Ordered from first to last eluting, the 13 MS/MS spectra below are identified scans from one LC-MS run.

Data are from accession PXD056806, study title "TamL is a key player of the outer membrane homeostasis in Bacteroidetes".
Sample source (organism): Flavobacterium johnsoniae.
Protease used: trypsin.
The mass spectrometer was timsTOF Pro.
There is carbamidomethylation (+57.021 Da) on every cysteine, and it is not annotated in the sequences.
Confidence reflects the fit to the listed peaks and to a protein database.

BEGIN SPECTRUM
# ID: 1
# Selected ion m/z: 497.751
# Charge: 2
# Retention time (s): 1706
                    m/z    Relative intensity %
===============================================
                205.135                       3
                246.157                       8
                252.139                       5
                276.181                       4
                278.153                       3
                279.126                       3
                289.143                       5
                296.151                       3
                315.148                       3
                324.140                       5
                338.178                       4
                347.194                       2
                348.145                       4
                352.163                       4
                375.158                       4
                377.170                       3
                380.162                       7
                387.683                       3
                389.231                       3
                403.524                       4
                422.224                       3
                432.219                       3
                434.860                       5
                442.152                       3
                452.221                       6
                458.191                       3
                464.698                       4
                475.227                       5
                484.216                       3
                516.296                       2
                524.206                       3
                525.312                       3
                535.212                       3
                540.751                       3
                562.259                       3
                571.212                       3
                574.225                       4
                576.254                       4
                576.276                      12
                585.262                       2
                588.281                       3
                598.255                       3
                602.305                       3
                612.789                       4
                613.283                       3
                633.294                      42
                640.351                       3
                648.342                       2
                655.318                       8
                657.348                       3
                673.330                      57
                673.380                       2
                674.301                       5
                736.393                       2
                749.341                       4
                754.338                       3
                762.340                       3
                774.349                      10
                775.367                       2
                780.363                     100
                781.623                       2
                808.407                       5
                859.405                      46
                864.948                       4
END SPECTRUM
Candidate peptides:
1) TLFGTNDAR, probability 99%
Calculated mass: 993.4880 Da
Residues the ladder does not order: T1-L2, N6-D7, A8-R9
Fragment ions:
  246.157 y2 +AR
  475.227 y4 +ND
  576.276 y5 +T
  633.294 y6 +G
  780.363 y7 +F
  749.341 b7

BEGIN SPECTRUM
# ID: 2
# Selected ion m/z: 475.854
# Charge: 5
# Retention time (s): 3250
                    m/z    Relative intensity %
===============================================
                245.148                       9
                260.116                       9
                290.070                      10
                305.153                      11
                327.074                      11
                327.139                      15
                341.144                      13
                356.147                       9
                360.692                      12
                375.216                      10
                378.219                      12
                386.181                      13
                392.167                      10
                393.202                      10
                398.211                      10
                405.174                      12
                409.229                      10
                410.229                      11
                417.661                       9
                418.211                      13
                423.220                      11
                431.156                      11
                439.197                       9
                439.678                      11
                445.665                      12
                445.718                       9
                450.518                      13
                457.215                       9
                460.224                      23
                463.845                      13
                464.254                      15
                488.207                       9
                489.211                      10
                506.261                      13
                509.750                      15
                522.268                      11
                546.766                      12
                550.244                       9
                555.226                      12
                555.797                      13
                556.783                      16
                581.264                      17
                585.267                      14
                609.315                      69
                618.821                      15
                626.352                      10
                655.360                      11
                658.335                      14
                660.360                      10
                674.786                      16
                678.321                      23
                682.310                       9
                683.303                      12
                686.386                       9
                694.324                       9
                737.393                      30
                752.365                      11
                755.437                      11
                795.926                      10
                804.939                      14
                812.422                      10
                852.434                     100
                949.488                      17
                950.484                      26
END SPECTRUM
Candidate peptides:
1) ALPNEFPKEISLSPDKAEHPR, probability 90%
Calculated mass: 2374.2281 Da
Residues the ladder does not order: A1-I10, S11-S13, A17-E18, H19-R21
Fragment ions:
  409.229 y3 +HPR
  609.315 y5 +AE
  305.153 y5 2+
  737.393 y6 +K
  852.434 y7 +D
  949.488 y8 +P
  618.821 y11 2+ +SLS
  360.692 y6-NH3 2+
  418.211 y7-NH3 2+
  509.750 y9-H2O 2+
  378.219 b4-H2O
  752.365 b7-NH3
  341.144 internal-PNE
  585.267 internal-PNEFP
  678.321 internal-PDKAEH

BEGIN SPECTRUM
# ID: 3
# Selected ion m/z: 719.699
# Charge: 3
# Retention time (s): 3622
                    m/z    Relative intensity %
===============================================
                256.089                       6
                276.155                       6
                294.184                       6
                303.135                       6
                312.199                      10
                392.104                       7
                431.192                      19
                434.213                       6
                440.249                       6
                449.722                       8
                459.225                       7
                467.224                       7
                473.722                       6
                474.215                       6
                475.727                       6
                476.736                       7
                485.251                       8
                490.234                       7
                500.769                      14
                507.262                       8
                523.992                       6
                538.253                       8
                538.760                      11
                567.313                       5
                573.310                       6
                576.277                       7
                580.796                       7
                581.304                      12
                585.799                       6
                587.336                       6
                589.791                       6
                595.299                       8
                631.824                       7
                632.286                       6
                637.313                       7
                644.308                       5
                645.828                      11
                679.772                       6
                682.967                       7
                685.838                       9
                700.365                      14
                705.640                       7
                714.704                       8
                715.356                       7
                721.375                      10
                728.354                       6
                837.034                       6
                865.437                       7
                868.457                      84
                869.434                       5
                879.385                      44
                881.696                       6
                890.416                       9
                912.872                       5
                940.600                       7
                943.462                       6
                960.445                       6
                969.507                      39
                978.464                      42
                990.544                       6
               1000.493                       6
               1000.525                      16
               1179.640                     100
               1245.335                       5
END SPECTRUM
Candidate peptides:
1) KM(ox)AQTTSDVPITPAGVYSFK, probability 90%
Calculated mass: 2156.0824 Da
Residues the ladder does not order: K1-T5, T6-D8, P13-A14, G15-S18, F19-K20
Fragment ions:
  294.184 y2 +FK
  700.365 y6
  868.457 y8 +PA
  969.507 y9 +T
  485.251 y9 2+
  1179.640 y11 +PI
  576.277 b5
  879.385 b8 +TSD
  978.464 b9 +V
  538.253 b10 2+ +P
  476.736 y9-NH3 2+
  431.192 b8-H2O 2+
  960.445 b9-H2O
  585.799 b11-H2O 2+

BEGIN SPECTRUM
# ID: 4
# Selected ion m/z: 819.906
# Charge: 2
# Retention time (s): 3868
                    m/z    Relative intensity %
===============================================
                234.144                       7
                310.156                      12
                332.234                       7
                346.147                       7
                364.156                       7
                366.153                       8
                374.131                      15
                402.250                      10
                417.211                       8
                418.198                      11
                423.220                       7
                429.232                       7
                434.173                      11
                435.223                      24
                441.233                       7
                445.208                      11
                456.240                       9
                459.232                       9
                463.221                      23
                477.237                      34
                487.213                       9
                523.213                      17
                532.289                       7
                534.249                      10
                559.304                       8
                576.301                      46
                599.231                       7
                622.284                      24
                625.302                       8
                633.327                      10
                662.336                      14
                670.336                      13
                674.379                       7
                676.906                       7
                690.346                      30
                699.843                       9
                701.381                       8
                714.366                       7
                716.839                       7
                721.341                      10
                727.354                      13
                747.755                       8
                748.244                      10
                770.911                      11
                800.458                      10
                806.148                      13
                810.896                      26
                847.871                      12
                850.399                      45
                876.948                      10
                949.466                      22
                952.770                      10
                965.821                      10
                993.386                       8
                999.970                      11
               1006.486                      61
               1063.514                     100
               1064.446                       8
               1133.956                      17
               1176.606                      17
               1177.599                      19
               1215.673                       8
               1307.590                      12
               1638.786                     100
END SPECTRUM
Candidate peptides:
1) VSEFLGGVEVVECSK, probability 99%
Calculated mass: 1637.7971 Da
Residues the ladder does not order: V1-E3, E12-C13, S14-K15
Fragment ions:
  234.144 y2 +SK
  523.213 y4 +EC
  622.284 y5 +V
  721.341 y6 +V
  850.399 y7 +E
  949.466 y8 +V
  1006.486 y9 +G
  1063.514 y10 +G
  1176.606 y11 +L
  662.336 y12 2+ +F
  463.221 b4
  576.301 b5 +L
  633.327 b6 +G
  690.346 b7 +G
  445.208 b4-H2O
  435.223 a4
  810.896 p-H2O 2+
  477.237 internal-SEFL

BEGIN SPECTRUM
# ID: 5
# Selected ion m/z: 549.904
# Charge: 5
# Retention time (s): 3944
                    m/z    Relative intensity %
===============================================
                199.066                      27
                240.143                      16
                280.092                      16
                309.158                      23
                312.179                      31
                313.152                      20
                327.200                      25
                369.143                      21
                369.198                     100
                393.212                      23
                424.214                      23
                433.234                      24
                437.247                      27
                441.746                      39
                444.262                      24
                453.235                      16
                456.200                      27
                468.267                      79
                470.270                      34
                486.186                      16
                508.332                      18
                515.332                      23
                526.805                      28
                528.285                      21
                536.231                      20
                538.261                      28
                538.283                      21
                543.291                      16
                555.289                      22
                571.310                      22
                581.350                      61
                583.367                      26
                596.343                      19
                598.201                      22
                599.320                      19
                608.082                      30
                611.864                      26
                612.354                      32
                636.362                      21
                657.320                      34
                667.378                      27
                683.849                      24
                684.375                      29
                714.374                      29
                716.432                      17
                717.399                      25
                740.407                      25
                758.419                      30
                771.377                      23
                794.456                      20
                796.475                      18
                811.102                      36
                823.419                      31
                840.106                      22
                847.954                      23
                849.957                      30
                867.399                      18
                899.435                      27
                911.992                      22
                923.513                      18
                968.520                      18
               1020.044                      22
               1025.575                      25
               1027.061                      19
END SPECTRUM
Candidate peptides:
1) VLNEAAVAGKVDDLEGLKENVIVGHR, probability 90%
Calculated mass: 2744.4821 Da
Residues the ladder does not order: V1-N3, E4-A5, A6-V11, D12-L17, N20-V21, H25-R26
Fragment ions:
  312.179 y2 +HR
  369.198 y3 +G
  468.267 y4 +V
  581.350 y5 +I
  794.456 y7 +NV
  923.513 y8 +E
  740.407 y21 3+
  327.200 b3 +VLN
  526.805 b11 2+
  847.954 b17 2+
  911.992 b18 2+ +K
  667.378 y12-NH3 2+

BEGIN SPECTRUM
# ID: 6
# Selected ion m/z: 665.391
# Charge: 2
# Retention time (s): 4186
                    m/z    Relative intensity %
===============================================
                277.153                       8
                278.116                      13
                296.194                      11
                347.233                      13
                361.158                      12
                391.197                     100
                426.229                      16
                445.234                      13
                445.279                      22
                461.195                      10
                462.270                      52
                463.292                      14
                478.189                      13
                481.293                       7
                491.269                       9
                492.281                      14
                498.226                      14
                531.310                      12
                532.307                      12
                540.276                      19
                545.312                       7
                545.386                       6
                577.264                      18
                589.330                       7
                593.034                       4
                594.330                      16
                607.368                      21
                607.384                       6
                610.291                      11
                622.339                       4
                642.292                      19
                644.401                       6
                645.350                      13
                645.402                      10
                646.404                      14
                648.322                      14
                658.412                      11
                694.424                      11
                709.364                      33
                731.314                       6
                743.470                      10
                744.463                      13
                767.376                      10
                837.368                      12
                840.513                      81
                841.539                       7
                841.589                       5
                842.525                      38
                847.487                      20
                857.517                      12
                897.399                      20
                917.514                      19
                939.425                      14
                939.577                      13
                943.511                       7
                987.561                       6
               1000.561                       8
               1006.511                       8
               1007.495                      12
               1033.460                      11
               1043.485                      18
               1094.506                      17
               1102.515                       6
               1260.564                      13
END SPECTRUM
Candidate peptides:
1) LYNVPVISPLSK, probability 99%
Calculated mass: 1328.7704 Da
Residues the ladder does not order: L1-Y2, S8-P9, L10-K12
Fragment ions:
  347.233 y3 +LSK
  531.310 y5 +SP
  644.401 y6 +I
  743.470 y7 +V
  840.513 y8 +P
  939.577 y9 +V
  277.153 b2 +LY
  391.197 b3 +N
  296.194 internal-VPV

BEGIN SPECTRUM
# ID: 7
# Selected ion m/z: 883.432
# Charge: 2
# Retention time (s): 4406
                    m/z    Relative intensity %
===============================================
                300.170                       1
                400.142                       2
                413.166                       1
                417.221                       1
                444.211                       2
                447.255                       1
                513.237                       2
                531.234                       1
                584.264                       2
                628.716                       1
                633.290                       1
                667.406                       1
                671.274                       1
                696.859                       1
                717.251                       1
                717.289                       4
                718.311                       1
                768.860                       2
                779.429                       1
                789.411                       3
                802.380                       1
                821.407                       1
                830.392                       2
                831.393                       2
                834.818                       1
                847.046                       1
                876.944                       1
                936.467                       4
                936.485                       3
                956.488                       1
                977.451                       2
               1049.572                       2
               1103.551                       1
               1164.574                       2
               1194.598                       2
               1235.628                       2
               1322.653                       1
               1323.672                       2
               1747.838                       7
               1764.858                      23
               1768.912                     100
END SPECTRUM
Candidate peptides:
1) GTGDLSADIFDLNSNVK, probability 90%
Calculated mass: 1764.8530 Da
Residues the ladder does not order: G1-L5, D11-N13, S14-K17
Fragment ions:
  447.255 y4
  789.411 y7 +DLN
  936.485 y8 +F
  1049.572 y9 +I
  1164.574 y10 +D
  1235.628 y11 +A
  1322.653 y12 +S
  444.211 b5
  531.234 b6 +S
  830.392 b9 +ADI
  977.451 b10 +F
  513.237 b6-H2O
  584.264 b7-H2O

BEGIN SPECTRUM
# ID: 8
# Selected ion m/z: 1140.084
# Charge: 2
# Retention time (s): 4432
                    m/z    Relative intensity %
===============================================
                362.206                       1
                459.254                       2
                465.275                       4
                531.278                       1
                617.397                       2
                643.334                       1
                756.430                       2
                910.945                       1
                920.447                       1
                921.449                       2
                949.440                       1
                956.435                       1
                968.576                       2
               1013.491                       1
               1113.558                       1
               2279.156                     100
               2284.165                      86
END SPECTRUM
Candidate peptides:
1) AKESNIIVLEDFNFEAPNTK, probability 90%
Calculated mass: 2278.1481 Da
Residues the ladder does not order: A1-I6, V8-L9, E10-F12, N13-A16, N18-K20
Fragment ions:
  362.206 y3 +NTK
  459.254 y4 +P
  920.447 y8
  643.334 b6
  756.430 b7 +I
  968.576 b9 +VL
  910.945 b16 2+
  2279.156 p

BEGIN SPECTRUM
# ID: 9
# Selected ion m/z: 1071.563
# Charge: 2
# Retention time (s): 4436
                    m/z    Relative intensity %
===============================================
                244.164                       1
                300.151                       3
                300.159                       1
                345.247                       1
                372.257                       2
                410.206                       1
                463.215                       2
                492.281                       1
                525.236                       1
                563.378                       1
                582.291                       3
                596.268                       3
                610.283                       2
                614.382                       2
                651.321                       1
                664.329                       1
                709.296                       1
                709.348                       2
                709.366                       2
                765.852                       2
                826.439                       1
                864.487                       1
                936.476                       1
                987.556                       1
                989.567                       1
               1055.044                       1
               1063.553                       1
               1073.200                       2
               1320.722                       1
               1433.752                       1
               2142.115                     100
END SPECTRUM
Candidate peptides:
1) LADYFVNDLNISYEIKPK, probability 90%
Calculated mass: 2141.1045 Da
Residues the ladder does not order: L1-D3, N7-Y13, E14-I15, P17-K18
Fragment ions:
  244.164 y2 +PK
  372.257 y3 +K
  614.382 y5 +EI
  1433.752 y12
  300.151 b3 +LAD
  463.215 b4 +Y
  610.283 b5 +F
  709.348 b6 +V
  582.291 a5

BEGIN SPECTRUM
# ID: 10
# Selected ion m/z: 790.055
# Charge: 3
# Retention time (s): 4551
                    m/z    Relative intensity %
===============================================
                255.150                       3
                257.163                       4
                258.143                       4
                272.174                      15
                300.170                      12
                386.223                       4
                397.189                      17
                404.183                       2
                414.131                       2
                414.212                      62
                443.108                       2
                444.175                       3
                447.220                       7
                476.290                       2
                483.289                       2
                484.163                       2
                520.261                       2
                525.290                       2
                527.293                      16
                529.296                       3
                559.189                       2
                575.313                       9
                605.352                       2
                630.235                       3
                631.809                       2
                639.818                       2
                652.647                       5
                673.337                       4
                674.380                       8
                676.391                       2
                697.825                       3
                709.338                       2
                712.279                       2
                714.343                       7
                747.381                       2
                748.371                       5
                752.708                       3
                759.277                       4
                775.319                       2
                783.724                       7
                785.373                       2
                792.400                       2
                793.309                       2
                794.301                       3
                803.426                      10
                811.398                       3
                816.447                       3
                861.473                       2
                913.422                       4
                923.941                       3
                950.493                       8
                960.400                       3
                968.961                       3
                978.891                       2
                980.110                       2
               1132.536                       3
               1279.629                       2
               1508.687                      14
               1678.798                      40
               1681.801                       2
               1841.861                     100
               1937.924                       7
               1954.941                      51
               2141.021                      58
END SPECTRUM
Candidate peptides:
1) NLWIYGLDDNDVFEVKGDQK, probability 99%
Calculated mass: 2367.1383 Da
Residues the ladder does not order: N1-L2, N10-D11, G17-K20
Fragment ions:
  447.220 y4
  575.313 y5 +K
  674.380 y6 +V
  803.426 y7 +E
  950.493 y8 +F
  525.290 y9 2+ +V
  639.818 y11 2+ +ND
  1508.687 y13 +DD
  811.398 y14 2+ +L
  1678.798 y15 +G
  1841.861 y16 +Y
  1954.941 y17 +I
  2141.021 y18 +W
  714.343 y18 3+
  414.212 b3 +NLW
  527.293 b4 +I
  747.381 b6 +YG
  257.163 y2-H2O
  258.143 y2-NH3
  1937.924 y17-NH3
  968.961 y17-H2O 2+
  397.189 b3-NH3
  673.337 b5-NH3
  386.223 a3
  272.174 internal-LW-CO
  300.170 internal-LW
  444.175 internal-DNDV

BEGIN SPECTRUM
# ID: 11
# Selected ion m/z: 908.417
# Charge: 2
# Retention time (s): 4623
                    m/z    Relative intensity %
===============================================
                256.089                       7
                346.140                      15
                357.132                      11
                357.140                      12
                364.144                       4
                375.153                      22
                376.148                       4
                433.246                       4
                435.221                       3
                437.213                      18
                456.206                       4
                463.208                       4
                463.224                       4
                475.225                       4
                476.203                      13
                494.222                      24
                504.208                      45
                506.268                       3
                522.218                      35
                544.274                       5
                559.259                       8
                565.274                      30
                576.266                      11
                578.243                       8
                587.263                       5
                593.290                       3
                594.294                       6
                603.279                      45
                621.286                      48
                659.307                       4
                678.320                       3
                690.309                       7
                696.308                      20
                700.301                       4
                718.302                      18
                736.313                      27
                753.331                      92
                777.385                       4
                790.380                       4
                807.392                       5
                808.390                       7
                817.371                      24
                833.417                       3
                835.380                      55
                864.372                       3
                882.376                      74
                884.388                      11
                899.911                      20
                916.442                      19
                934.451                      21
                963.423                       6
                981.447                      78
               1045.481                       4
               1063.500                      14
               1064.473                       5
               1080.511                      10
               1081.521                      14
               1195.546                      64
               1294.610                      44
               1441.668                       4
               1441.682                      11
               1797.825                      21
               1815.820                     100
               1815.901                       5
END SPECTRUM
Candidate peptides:
1) GTDTFVDVVEGMQFDR, probability 99%
Calculated mass: 1814.8145 Da
Residues the ladder does not order: G1-T4, F14-R16
Fragment ions:
  437.213 y3 +FDR
  565.274 y4 +Q
  696.308 y5 +M
  753.331 y6 +G
  882.376 y7 +E
  981.447 y8 +V
  1080.511 y9 +V
  1195.546 y10 +D
  1294.610 y11 +V
  1441.682 y12 +F
  375.153 b4
  522.218 b5 +F
  621.286 b6 +V
  736.313 b7 +D
  835.380 b8 +V
  934.451 b9 +V
  1063.500 b10 +E
  864.372 y7-H2O
  963.423 y8-H2O
  256.089 b3-H2O
  357.140 b4-H2O
  504.208 b5-H2O
  603.279 b6-H2O
  718.302 b7-H2O
  817.371 b8-H2O
  916.442 b9-H2O
  1045.481 b10-H2O
  494.222 a5
  593.290 a6
  807.392 a8
  899.911 p-NH3 2+
  1815.820 p

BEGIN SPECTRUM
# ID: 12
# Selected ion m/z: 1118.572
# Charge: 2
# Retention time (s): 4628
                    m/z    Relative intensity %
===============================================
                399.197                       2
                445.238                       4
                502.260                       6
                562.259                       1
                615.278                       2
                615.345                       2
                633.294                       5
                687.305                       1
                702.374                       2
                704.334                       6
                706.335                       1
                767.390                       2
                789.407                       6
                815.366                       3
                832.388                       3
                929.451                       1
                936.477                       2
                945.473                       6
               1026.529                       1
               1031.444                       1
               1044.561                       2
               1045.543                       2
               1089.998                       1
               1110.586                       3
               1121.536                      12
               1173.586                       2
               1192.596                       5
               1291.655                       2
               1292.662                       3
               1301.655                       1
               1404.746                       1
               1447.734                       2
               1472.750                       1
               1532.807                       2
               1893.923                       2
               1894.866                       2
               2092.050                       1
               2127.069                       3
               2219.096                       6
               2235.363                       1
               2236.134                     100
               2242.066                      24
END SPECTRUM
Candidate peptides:
1) GNNLYAAQIVQQFSSLGGPGSK, probability 99%
Calculated mass: 2235.1284 Da
Residues the ladder does not order: G1-L4, G18-K22
Fragment ions:
  445.238 y5
  502.260 y6 +G
  615.345 y7 +L
  702.374 y8 +S
  789.407 y9 +S
  936.477 y10 +F
  1192.596 y12 +QQ
  1291.655 y13 +V
  1404.746 y14 +I
  1532.807 y15 +Q
  399.197 b4
  562.259 b5 +Y
  633.294 b6 +A
  704.334 b7 +A
  832.388 b8 +Q
  945.473 b9 +I
  1447.734 b13
  615.278 b6-H2O
  687.305 b7-NH3
  815.366 b8-NH3
  1026.529 b10-H2O
  2236.134 p

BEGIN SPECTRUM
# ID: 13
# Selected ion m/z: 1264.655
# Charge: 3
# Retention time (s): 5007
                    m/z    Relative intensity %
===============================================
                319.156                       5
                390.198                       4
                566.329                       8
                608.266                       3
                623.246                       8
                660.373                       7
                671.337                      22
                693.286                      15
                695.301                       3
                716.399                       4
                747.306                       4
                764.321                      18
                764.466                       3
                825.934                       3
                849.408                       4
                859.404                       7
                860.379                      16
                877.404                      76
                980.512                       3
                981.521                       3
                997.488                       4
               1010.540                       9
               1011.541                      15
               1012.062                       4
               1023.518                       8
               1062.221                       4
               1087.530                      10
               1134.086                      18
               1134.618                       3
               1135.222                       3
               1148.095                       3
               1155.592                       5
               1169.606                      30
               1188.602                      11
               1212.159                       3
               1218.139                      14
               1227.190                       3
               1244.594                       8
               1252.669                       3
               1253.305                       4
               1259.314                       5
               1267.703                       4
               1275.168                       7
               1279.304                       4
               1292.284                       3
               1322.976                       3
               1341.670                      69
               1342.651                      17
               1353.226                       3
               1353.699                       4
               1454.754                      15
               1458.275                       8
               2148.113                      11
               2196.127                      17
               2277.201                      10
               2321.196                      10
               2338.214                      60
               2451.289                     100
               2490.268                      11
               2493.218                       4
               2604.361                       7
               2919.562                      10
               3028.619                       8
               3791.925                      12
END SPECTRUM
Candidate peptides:
1) NDSGTFAALPLTLTNGAQPVNLAAIPYTTYGGLVAGDK, probability 90%
Calculated mass: 3790.9418 Da
Residues the ladder does not order: N1-A7, P10-L11, L13-A17, P19-L22, Y27-T28, T29-Y30, G31-V34, G36-K38
Fragment ions:
  319.156 y3 +GDK
  390.198 y4 +A
  716.399 y8
  980.512 y10 +TY
  1244.594 y12 +YT
  1341.670 y13 +P
  671.337 y13 2+
  1454.754 y14 +I
  1010.540 y20 2+
  2148.113 y21 +Q
  2604.361 y26
  1353.226 y27 2+ +T
  1458.275 y29 2+ +PL
  3028.619 y30 +L
  693.286 b7
  764.321 b8 +A
  877.404 b9 +L
  1087.530 b11 +PL
  1188.602 b12 +T
  2196.127 b22
  2338.214 b24 +AA
  2451.289 b25 +I
  747.306 b8-NH3
  859.404 b9-H2O
  860.379 b9-NH3
  2321.196 b24-NH3
  849.408 a9
  3791.925 p
  566.329 internal-PVNLAA
  981.521 y10 isotope